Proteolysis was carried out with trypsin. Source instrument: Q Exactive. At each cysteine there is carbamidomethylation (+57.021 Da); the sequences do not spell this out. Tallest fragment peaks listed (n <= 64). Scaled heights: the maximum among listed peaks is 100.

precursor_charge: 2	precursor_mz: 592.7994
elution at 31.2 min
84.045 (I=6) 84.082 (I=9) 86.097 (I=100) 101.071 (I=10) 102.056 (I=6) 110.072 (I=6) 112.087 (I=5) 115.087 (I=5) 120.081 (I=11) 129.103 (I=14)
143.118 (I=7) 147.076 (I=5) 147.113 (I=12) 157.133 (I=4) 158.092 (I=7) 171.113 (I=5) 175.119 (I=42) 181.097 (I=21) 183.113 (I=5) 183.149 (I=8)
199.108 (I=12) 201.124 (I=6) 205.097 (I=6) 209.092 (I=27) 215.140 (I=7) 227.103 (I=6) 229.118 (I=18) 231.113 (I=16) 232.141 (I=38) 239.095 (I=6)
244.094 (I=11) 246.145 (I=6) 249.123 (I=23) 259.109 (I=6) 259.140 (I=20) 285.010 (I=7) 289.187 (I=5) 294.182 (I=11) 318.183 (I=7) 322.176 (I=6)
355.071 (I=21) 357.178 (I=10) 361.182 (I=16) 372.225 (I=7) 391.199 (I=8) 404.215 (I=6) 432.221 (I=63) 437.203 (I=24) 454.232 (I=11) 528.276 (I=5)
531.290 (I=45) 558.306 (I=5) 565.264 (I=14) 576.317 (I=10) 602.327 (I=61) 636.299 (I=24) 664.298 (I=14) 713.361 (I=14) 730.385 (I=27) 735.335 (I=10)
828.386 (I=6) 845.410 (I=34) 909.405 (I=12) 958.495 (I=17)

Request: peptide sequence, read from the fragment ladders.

The neutral mass calculated from the precursor m/z 592.7994 and charge 2+ is 1183.584 Da.

Beginning at water plus a proton (19.018), read the y ions from the C-terminus:
y1 175.119: +156.101 = R
y2 232.141: +57.022 = G
y3 361.182: +129.041 = E
y4 432.221: +71.039 = A
y5 531.290: +99.069 = V
y6 602.327: +71.037 = A
y7 730.385: +128.058 = Q
y8 845.410: +115.025 = D
y9 958.495: +113.085 = L/I
MH+ minus the last y ion: 226.10 = a mass that would fit E + P

These singly charged ions give only part of the sequence: [226.10]LDQAVAEGR. Mass does not tell L from I, so L stands for either.

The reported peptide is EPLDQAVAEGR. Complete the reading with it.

- EP: calculated 226.095, observed 226.10
Peptide mass: 1183.583 Da (calculated).

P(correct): 0.99
Peaks accounted for: 84.045 imm E-H2O, 86.097 imm L/I, 101.071 imm Q, 102.056 a1, 112.087 imm R-NH3, 143.118 AV-CO internal, 158.092 y1-NH3, 171.113 AV internal, 175.119 y1, 199.108 a2, 201.124 LD-CO internal, 209.092 b2-H2O, 227.103 b2, 229.118 LD internal, 232.141 y2, 244.094 DQ internal, 322.176 b3-H2O, 357.178 LDQ internal, 361.182 y3, 432.221 y4, 437.203 b4-H2O, 454.232 PLDQ internal, 528.276 y10 2+, 531.290 y5, 565.264 b5-H2O, 602.327 y6, 636.299 b6-H2O, 713.361 y7-NH3, 730.385 y7, 828.386 y8-NH3, 845.410 y8, 958.495 y9
Further peaks fit a co-eluting peptide: EFSSAMEDAAK, 2+, precursor 593.26. Ions: 147.113 y1, 289.187 y3, 404.215 y4, 664.298 y6, 735.335 y7, 909.405 y9